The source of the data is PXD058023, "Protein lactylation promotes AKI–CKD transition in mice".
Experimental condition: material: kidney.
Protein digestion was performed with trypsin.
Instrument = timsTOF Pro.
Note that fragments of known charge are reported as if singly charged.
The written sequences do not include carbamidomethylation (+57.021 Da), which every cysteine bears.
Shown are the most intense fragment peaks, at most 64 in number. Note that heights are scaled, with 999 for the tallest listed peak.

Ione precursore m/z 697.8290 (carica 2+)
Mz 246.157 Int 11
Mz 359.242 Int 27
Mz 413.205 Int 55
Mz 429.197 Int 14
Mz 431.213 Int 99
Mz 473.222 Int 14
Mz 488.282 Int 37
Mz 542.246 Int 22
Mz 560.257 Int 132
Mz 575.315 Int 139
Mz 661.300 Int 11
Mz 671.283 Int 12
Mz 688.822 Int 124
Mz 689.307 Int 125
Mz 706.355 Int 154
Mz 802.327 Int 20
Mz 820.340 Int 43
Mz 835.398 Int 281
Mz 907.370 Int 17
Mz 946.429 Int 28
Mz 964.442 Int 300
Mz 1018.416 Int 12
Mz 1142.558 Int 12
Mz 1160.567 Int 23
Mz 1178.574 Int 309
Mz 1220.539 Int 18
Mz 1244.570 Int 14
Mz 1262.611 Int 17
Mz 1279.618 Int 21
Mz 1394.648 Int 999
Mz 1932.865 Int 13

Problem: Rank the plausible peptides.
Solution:
1. DTK(+86.04)EEMSELAR	highly likely

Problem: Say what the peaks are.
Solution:
  246.157 y2
  359.242 y3
  413.205 b3-H2O
  431.213 b3
  473.222 internal K(+86.04)EE
  488.282 y4
  542.246 b4-H2O
  560.257 b4
  575.315 y5
  661.300 a5
  671.283 b5-H2O
  688.822 precursor-H2O++
  689.307 b5
  706.355 y6
  802.327 b6-H2O
  820.340 b6
  835.398 y7
  907.370 b7
  946.429 y8-H2O
  964.442 y8
  1160.567 y9-H2O
  1178.574 y9
  1220.539 b10
  1279.618 y10
  1394.648 precursor

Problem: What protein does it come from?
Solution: Unconventional myosin-XVIIIa (Myo18a, Q9JMH9), residues 1878 to 1888.